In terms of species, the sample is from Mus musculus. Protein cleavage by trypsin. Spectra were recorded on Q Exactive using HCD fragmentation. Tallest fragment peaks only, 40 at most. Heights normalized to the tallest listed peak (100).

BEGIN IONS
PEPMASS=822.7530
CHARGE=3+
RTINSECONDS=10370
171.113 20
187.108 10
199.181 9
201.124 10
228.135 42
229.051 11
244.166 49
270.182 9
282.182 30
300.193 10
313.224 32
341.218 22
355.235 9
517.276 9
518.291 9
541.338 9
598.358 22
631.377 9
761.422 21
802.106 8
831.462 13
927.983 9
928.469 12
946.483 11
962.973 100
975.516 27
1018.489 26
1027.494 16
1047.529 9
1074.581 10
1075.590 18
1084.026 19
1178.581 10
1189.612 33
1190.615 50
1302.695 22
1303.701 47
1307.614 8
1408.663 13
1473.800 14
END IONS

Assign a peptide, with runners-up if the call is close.
VSIIEPGSFKTEMTDAELTIER
ID confidence: secure

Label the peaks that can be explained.
b2 (187.108), b3-H2O (282.182), b3 (300.193), PGSFK internal (517.276), y4 (518.291), y5 (631.377), y7 (831.462), y8-H2O (928.469), y8 (946.483), y17(2+) (962.973), y18-H2O(2+) (1018.489), y18(2+) (1027.494), y9 (1047.529), y19(2+) (1084.026), y10 (1178.581), y11 (1307.614), y12 (1408.663)
Likely interfering peptide: AVGLLDVDVYGPSIPK (2+), giving b2 (171.113), b3 (228.135), y2 (244.166), b4 (341.218), y5 (541.338), y6 (598.358), y7 (761.422), y9 (975.516), y10 (1074.581), y11 (1189.612), y12 (1302.695)